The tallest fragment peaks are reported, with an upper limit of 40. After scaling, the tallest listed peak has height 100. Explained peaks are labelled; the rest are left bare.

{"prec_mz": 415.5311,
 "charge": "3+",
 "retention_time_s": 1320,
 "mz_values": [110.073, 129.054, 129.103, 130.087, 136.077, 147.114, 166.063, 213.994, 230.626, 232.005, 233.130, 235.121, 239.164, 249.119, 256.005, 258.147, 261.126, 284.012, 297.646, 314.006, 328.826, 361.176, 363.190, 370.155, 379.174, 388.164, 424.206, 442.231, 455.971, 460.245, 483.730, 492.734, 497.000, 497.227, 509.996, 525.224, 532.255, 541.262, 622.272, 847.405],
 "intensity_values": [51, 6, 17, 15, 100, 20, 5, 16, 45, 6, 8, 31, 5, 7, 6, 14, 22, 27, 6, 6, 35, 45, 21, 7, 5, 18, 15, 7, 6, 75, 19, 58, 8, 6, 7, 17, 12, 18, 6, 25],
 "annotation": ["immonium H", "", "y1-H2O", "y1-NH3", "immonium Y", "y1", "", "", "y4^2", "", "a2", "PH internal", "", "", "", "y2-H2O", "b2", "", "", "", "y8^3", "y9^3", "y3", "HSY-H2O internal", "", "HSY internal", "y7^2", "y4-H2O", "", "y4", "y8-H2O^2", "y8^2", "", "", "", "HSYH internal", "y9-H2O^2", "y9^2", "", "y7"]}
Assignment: YPHSYHPSEK 99%
PTMs: none
Error: +7.4 ppm
Share of listed intensity explained: 84%
Cleavages seen: 6 of 9
From protein: Neuropilin-1 (NRP1, O14786)
Taxon: Homo sapiens
Observed mass: 1243.571 Da

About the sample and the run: The sample analysed here came from Homo sapiens. Fragmentation by HCD.